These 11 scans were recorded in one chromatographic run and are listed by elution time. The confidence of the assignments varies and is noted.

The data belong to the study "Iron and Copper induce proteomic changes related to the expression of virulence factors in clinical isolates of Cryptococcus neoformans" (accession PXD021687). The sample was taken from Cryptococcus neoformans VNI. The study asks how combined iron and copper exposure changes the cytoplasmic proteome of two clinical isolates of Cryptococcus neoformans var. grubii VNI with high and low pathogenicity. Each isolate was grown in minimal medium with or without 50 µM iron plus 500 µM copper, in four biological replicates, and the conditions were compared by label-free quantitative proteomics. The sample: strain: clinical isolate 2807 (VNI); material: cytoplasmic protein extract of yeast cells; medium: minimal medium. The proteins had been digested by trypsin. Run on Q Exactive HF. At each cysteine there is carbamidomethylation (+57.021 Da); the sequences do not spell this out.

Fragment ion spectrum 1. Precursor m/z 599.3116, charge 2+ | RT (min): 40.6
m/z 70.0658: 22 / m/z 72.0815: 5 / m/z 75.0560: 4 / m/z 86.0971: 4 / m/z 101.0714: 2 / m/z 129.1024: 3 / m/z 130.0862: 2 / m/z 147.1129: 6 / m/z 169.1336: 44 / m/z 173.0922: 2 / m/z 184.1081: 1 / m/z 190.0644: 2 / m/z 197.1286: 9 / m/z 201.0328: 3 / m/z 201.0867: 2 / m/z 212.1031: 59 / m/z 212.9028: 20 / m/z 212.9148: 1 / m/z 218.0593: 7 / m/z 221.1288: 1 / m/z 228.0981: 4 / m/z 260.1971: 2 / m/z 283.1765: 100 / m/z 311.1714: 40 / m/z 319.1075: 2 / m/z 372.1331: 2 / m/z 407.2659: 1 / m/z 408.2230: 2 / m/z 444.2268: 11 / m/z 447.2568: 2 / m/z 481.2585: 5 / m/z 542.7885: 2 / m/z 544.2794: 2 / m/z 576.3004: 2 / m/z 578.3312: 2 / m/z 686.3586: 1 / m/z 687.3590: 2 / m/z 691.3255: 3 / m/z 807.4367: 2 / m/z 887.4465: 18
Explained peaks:
mz,ion
70.0658,imm P
72.0815,imm V
129.1024,y1-H2O
130.0862,y1-NH3
147.1129,y1
169.1336,int. PV-CO
184.1081,a3
197.1286,int. PV
212.1031,b3
283.1765,a4
311.1714,b4
408.2230,b5
444.2268,y8^2+
447.2568,y4
576.3004,y5
691.3255,y6
887.4465,y8
Best match: GGPVPVDENSVK, 99%
Monoisotopic mass: 1196.6037 Da
Cleavages seen: 7 of 11
From protein: D-lactate dehydratase (CNAG_01686, J9W1G1)
Position in protein: 51-62
Another precursor seems to contribute: GCTATQGNFLK, charge 2, m/z 598.79; its peaks: b2 218.0593, y2 260.1971, b3 319.1075, y3 407.2659, y5 578.3312, y7 807.4367

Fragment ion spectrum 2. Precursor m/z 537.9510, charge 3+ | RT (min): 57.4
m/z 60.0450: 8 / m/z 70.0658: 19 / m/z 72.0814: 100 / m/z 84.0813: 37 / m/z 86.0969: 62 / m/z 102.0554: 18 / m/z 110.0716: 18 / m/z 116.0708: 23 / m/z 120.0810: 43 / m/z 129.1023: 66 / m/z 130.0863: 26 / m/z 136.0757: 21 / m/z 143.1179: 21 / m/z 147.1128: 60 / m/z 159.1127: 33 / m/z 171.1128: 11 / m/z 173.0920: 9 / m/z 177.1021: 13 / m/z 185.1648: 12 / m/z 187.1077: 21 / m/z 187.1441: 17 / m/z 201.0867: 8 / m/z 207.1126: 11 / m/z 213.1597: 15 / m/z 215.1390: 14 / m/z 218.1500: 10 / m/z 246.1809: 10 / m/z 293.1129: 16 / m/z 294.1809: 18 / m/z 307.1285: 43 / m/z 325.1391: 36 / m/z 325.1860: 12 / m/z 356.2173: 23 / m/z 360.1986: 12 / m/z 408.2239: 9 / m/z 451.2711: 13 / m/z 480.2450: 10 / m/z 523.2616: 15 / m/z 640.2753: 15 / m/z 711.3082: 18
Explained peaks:
mz,ion
72.0814,imm V
84.0813,imm K-NH3
86.0969,imm L/I
102.0554,imm E
120.0810,imm F
129.1023,y1-H2O
130.0863,y1-NH3
136.0757,imm Y
147.1128,y1
246.1809,y2
451.2711,y8^2+
711.3082,b5
Best match: RFEYDVEKDALVK, 90%
Monoisotopic mass: 1610.8304 Da
Cleavages seen: 3 of 12
From protein: ubiquitinyl hydrolase 1 (CNAG_05650, J9W030)
Position in protein: 403-415

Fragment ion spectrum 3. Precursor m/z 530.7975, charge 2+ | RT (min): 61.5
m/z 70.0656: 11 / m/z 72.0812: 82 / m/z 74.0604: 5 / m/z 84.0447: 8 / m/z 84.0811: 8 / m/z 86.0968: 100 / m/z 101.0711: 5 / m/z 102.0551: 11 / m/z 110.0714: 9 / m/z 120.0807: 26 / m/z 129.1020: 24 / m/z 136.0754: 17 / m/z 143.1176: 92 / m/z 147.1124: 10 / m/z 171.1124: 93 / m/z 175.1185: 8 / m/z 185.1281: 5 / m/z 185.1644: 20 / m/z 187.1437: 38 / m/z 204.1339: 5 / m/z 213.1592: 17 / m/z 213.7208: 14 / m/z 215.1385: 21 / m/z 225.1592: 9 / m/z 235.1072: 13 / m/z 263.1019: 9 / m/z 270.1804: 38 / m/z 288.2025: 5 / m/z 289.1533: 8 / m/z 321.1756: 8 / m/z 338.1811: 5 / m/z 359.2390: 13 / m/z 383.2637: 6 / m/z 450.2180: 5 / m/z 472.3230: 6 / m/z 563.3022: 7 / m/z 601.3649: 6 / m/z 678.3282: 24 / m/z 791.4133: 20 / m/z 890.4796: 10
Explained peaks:
mz,ion
72.0812,imm V
84.0447,imm E-H2O
84.0811,imm K-NH3
86.0968,imm L/I
102.0551,imm E
129.1020,y1-H2O
143.1176,a2
147.1124,y1
171.1124,b2
185.1644,int. VL-CO
213.1592,int. VL
270.1804,b3
321.1756,y3
383.2637,b4
450.2180,y4
563.3022,y5
678.3282,y6
791.4133,y7
890.4796,y8
Best match: AVVLDLESSK, 99%
Monoisotopic mass: 1059.5812 Da
Cleavages seen: 7 of 9
From protein: Biotin-[acetyl-CoA-carboxylase] ligase (CNAG_01565, J9W123)
Position in protein: 150-159

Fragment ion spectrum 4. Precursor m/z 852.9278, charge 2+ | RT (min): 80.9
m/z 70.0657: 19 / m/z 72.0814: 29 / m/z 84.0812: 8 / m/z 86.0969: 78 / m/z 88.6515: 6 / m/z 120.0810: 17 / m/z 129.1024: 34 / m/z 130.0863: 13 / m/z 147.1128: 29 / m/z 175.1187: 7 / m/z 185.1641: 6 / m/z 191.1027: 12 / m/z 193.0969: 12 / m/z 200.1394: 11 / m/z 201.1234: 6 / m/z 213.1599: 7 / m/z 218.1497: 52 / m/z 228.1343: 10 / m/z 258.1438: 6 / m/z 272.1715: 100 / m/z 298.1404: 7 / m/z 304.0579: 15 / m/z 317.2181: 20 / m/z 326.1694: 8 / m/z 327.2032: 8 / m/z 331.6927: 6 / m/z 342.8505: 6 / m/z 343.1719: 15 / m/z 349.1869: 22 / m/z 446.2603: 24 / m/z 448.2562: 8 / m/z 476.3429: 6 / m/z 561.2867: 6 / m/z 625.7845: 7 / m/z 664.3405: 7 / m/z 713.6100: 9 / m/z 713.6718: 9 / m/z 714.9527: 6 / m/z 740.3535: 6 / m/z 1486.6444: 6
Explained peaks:
mz,ion
70.0657,imm P
72.0814,imm V
84.0812,imm K-NH3
86.0969,imm L/I
120.0810,imm F
129.1024,y1-H2O
130.0863,y1-NH3
147.1128,y1
200.1394,y2-H2O
201.1234,y2-NH3
218.1497,y2
317.2181,y3
343.1719,b3
446.2603,y4
561.2867,y5
Best match: DARPFEDLTVDEVAK, 90%
Monoisotopic mass: 1703.8366 Da
Cleavages seen: 6 of 14
From protein: ATP synthase subunit d, mitochondrial (CNAG_07487, J9VLM0)
Position in protein: 126-140

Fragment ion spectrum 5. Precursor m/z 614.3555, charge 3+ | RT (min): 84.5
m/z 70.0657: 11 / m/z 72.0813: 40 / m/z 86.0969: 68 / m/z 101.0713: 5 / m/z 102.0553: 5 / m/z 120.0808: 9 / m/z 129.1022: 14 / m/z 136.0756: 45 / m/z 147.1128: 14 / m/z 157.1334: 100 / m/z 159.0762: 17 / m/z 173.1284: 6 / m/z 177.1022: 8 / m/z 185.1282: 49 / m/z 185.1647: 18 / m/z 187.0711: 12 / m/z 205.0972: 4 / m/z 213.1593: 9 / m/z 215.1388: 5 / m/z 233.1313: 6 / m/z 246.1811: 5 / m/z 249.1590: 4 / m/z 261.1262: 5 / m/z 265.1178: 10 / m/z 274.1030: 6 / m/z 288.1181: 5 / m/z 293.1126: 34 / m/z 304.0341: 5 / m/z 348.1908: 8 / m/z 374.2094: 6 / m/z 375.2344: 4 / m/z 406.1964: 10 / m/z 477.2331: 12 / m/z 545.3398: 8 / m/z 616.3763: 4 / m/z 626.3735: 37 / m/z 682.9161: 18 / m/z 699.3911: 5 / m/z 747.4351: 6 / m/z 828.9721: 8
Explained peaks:
mz,ion
70.0657,imm P
72.0813,imm V
86.0969,imm L/I
102.0553,imm E
129.1022,y1-H2O
136.0756,imm Y
147.1128,y1
157.1334,a2
159.0762,int. EG-CO
173.1284,y3^2+
185.1282,b2
187.0711,int. EG
215.1388,y4-NH3^2+
246.1811,y2
265.1178,int. YE-CO
293.1126,int. YE
348.1908,b3
406.1964,int. IYE
477.2331,b4
626.3735,y12^2+
682.9161,y13^2+
747.4351,y14^2+
828.9721,y15^2+
Best match: AIYELPEGGLRPVTVVK, 90%
Monoisotopic mass: 1840.0458 Da
Cleavages seen: 7 of 16
From protein: U3 small nucleolar RNA-associated protein 5 (CNAG_03602, J9VI77)
Position in protein: 365-381

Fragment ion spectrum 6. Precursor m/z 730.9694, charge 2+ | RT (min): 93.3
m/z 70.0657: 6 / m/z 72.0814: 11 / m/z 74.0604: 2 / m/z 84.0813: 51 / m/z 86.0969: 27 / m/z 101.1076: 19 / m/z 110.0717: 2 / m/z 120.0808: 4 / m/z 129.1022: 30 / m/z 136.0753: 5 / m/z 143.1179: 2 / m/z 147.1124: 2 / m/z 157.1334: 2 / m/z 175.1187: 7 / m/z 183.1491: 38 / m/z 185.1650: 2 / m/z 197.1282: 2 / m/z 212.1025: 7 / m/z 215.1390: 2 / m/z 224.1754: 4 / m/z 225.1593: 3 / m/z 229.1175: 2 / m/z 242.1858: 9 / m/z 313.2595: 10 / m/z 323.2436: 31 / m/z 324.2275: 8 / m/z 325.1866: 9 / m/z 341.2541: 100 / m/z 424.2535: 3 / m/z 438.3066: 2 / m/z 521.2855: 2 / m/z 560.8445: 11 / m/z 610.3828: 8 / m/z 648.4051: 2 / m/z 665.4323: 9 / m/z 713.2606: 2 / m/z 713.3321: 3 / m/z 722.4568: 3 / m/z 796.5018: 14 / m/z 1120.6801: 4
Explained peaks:
mz,ion
70.0657,imm P
72.0814,imm V
84.0813,imm K-NH3
86.0969,imm L/I
101.1076,a1
175.1187,y1
197.1282,int. VP
212.1025,int. PN
224.1754,b2-H2O
225.1593,b2-NH3
242.1858,b2
313.2595,a3
323.2436,b3-H2O
324.2275,b3-NH3
325.1866,int. PNI
341.2541,b3
424.2535,int. LVPN
438.3066,b4
560.8445,y10^2+
610.3828,y11^2+
648.4051,b6-NH3
665.4323,b6
722.4568,precursor-NH3^2+
796.5018,y7
1120.6801,y10
Best match: KLVPNIPLQALVR, 90%
Monoisotopic mass: 1459.9239 Da
Cleavages seen: 5 of 12
From protein: Pyruvate carboxylase (CNAG_05907, J9VP17)
Position in protein: 658-670

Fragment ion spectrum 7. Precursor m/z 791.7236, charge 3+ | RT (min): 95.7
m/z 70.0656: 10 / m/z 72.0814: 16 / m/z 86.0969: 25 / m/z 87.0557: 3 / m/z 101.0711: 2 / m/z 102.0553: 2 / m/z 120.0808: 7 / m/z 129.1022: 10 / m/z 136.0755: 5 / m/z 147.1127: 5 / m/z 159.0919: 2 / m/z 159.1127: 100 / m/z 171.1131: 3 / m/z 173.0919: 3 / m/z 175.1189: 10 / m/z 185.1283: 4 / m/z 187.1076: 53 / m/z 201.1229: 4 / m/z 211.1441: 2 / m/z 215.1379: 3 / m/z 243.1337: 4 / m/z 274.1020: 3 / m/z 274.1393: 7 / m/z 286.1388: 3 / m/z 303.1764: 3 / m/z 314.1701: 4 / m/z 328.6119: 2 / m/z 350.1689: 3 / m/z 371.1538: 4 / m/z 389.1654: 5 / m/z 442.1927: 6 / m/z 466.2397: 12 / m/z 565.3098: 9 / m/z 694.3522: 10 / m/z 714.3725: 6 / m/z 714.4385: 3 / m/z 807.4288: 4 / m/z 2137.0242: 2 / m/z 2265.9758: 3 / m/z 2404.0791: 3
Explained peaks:
mz,ion
72.0814,imm V
86.0969,imm L/I
87.0557,imm N
101.0711,imm Q
102.0553,imm E
120.0808,imm F
136.0755,imm Y
159.1127,a2
175.1189,y1
187.1076,b2
215.1379,int. TL
243.1337,int. LE
274.1020,int. SDA
274.1393,b3
303.1764,y2
371.1538,b4-H2O
389.1654,b4
442.1927,b5-H2O
466.2397,y3
565.3098,y4
694.3522,y5
807.4288,y6
Best match: SVSDASFLEKASENTLEVYQR, 90%
Monoisotopic mass: 2372.1496 Da
Cleavages seen: 9 of 20
From protein: NAD-specific glutamate dehydrogenase (CNAG_00879, J9VU39)
Position in protein: 229-249

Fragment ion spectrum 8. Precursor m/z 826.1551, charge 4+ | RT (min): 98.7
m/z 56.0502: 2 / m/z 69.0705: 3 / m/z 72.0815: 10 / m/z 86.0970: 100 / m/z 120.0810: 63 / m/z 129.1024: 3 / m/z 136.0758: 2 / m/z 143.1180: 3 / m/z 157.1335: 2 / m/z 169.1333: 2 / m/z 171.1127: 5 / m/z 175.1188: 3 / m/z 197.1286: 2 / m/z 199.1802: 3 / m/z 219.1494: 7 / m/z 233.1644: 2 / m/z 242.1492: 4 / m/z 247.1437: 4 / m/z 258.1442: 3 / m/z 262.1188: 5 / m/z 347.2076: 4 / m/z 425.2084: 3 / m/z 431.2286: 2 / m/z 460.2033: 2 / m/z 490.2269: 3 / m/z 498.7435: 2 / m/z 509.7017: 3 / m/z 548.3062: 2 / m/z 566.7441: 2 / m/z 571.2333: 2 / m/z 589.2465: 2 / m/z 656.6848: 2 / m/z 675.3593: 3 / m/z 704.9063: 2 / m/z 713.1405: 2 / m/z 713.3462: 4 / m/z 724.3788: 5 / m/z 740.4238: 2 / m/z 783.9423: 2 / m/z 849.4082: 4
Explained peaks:
mz,ion
72.0815,imm V
86.0970,imm L/I
120.0810,imm F
136.0758,imm Y
143.1180,a2
169.1333,int. VP-CO
171.1127,b2
175.1188,y1
197.1286,int. VP
258.1442,b3
262.1188,int. FGG
431.2286,int. AYVP
460.2033,b5
571.2333,b6-H2O
589.2465,b6
675.3593,y19^3+
704.9063,y12^2+
724.3788,y20^3+
740.4238,y13^2+
783.9423,y14^2+
Best match: LGSSDEDGGEAIFGGIDDSAYSGKLAYVPVRR, 90%
Monoisotopic mass: 3300.5899 Da
Cleavages seen: 10 of 31
From protein: Saccharopepsin (CNAG_00581, J9VH59)
Position in protein: 268-299

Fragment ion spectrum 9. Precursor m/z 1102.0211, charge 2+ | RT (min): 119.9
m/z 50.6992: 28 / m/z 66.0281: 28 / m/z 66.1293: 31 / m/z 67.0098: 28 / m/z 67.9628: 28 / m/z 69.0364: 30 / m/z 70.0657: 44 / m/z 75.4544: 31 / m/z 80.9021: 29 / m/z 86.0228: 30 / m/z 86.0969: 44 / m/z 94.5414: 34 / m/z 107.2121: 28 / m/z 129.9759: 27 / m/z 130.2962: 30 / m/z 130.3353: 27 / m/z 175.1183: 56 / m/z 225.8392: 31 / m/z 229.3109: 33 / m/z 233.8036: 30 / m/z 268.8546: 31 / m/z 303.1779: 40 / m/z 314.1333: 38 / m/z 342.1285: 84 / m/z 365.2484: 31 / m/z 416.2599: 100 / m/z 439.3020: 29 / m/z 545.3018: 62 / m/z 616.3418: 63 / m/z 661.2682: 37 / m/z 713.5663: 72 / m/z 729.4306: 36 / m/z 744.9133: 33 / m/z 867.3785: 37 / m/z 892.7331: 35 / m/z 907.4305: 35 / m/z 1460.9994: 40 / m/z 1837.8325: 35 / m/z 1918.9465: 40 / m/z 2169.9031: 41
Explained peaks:
mz,ion
70.0657,imm P
86.0969,imm L/I
175.1183,y1
303.1779,y2
314.1333,int. SPE
342.1285,int. PED
416.2599,y3
545.3018,y4
616.3418,y5
729.4306,y6
Best match: ISPEDMGLWDDSQIAELQR, 90%
Monoisotopic mass: 2202.0263 Da
Cleavages seen: 6 of 18
From protein: Oxidoreductase (CNAG_00154, J9VG20)
Position in protein: 106-124

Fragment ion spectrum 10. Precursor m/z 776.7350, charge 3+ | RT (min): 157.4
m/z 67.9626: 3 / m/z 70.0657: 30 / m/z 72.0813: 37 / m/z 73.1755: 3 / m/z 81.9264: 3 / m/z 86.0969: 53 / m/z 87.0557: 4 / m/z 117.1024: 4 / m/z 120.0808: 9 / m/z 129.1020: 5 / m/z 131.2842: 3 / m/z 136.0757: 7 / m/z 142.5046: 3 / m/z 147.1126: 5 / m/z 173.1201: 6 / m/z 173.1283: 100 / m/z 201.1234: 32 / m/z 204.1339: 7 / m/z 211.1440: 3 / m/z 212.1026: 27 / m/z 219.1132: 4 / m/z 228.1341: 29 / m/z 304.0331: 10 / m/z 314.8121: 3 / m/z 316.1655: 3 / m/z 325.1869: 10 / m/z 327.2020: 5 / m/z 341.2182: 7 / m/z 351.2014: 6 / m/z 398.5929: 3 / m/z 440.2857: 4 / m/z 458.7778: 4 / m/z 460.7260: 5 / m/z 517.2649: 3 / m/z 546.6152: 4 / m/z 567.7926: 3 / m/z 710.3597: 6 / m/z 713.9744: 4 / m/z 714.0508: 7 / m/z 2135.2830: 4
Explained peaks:
mz,ion
70.0657,imm P
72.0813,imm V
86.0969,imm L/I
87.0557,imm N
120.0808,imm F
129.1020,y1-H2O
147.1126,y1
173.1283,a2
201.1234,b2
204.1339,y2
211.1440,int. IP
212.1026,int. PN
228.1341,int. NI
325.1869,int. IPN
351.2014,y3
Best match: SIPNITELDHLTVSGDVWFGK, 60%

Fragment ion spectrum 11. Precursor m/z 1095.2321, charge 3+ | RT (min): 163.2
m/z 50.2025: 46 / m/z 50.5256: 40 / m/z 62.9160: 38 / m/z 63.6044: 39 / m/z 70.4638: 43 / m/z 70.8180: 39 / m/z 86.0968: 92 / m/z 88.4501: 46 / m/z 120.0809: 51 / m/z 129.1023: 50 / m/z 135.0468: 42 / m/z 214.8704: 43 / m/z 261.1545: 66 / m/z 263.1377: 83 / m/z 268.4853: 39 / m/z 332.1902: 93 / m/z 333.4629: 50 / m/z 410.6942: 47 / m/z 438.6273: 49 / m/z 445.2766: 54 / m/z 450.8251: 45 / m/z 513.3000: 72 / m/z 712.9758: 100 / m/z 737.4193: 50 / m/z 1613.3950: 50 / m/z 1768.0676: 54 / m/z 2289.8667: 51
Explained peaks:
mz,ion
86.0968,imm L/I
129.1023,y1-H2O
261.1545,y2
332.1902,y3
445.2766,y4
513.3000,b5
Best match: VITQAMPTTDSIAELYTSADQIALAAYLANK, 60%